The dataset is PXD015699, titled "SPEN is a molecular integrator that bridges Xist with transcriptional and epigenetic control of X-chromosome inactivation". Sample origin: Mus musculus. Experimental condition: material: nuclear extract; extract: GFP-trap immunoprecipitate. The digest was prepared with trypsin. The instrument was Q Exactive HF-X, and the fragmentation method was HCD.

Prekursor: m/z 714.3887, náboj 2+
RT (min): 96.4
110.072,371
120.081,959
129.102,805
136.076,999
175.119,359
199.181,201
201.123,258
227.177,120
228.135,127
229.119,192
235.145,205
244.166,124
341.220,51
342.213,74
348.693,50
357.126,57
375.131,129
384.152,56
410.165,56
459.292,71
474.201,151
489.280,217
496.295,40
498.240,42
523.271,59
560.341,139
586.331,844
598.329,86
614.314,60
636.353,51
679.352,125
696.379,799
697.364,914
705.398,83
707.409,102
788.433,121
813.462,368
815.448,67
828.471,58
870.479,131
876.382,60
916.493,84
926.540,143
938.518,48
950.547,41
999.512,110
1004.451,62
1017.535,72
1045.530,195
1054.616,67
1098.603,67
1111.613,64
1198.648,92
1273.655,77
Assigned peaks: none
Putative peptide: no peptide assigned
Neutral mass: 1426.763 Da